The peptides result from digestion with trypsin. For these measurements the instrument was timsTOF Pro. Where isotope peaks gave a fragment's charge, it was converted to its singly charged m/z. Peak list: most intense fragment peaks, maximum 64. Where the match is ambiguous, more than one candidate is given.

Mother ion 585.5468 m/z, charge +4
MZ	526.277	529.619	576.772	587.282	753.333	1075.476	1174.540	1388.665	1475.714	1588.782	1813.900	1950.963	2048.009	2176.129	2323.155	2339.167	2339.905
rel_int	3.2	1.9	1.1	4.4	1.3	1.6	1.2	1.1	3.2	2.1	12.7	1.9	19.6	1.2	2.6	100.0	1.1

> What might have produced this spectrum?
1) YKPHPQISK[+86.0368]VANHMDGFQR (probable)

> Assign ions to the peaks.
y6+ (753.333); y9+ +ANH (1075.476); y10+ +V (1174.540); y11+ +K[+86.0368] (1388.665); y12+ +S (1475.714); y13+ +I (1588.782); y15+ +PQ (1813.900); y16+ +H (1950.963); y17+ +P (2048.009); y18+ +K (2176.129); b4+ (526.277); b13+++ (529.619); prec+ (2339.167)

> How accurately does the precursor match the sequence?
Calc. m/z 585.5483, error -2.6 ppm.

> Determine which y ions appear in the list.
y6, y9, y10, y11, y12, y13, y15, y16, y17 and y18.

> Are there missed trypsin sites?
The peptide contains none.